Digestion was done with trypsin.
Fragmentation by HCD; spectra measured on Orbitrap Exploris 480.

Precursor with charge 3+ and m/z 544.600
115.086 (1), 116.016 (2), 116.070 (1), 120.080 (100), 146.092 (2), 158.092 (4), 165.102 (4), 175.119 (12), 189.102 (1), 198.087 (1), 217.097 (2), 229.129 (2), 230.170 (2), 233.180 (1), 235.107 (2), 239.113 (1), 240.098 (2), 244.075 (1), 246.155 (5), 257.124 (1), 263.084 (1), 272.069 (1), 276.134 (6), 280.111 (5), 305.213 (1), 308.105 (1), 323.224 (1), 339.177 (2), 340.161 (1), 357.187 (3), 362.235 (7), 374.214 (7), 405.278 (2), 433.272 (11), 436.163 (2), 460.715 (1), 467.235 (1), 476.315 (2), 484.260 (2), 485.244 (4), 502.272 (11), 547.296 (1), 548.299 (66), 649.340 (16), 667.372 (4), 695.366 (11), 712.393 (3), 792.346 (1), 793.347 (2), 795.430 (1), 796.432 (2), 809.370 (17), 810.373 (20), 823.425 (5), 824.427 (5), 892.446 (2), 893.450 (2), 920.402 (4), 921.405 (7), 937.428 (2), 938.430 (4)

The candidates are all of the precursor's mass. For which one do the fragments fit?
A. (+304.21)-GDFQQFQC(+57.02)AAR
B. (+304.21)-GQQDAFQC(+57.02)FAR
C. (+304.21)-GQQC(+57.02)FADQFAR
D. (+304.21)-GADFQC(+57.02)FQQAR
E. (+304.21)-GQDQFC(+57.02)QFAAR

Candidate D, (+304.21)-GADFQC(+57.02)FQQAR.

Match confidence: 0.99
Peak identities:
120.080	imm F
158.092	y1-NH3
175.119	y1
229.129	y2-NH3
246.155	y2
257.124	int. QQ
276.134	int. FQ
280.111	int. C(+57.02)F-CO
305.213	whole tag
308.105	int. C(+57.02)F
357.187	y3-NH3
362.235	b1
374.214	y3
405.278	a2
433.272	b2
436.163	int. FQC(+57.02)
484.260	y4-H2O
485.244	y4-NH3
502.272	y4
548.299	b3
649.340	y5
667.372	a4
695.366	b4
792.346	y6-NH3
795.430	a5
809.370	y6
823.425	b5
824.427	b5 iso1
920.402	y7-NH3
937.428	y7